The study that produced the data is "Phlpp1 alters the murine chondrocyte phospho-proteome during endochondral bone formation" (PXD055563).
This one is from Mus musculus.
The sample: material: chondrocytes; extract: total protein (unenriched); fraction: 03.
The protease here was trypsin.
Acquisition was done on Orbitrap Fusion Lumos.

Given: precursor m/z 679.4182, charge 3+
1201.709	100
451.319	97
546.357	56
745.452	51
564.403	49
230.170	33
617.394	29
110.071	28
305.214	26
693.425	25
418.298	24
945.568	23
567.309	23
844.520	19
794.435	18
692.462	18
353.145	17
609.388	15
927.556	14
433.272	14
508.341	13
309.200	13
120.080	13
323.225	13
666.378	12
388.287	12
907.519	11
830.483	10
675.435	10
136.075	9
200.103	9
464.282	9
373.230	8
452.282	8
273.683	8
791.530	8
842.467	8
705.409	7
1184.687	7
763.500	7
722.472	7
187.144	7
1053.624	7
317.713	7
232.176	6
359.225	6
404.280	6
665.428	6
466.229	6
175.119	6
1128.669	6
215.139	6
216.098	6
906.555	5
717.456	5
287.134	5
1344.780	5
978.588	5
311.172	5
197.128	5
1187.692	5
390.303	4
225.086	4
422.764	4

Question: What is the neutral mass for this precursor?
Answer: (m/z − 1.00728) × 3 = 2035.233 Da.

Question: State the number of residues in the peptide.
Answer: It contains 13 residues.

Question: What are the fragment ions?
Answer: 451.319 [y1] | 564.403 [y2] | 692.462 [y3] | 763.500 [y4] | 978.588 [y6] | 418.298 [b1] | 546.357 [b2] | 617.394 [b3] | 745.452 [b4] | 844.520 [b5] | 945.568 [b6] | 1344.780 [b10] | 675.435 [y3-17] | 927.556 [b6-18] | 390.303 [a1] | 717.456 [a4] | 187.144 [internal-TL-28] | 197.128 [internal-TL-18] | 200.103 [internal-QA] | 215.139 [internal-TL] | 216.098 [internal-TN] | 287.134 [internal-TNA] | 305.214 [intact tag]

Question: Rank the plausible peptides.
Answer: {"(tmtpro)-LQAQVTLTNAQLK(tmtpro)": "very high, 99%"}

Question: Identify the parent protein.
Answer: TNFAIP3-interacting protein 1 (Tnip1, Q9WUU8), residues 510 to 522.

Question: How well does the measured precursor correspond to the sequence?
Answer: The error is +2.0 ppm relative to the theoretical m/z of 679.4168.

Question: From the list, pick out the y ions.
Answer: y1, y2, y3, y4 and y6.

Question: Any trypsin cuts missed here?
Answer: None were missed.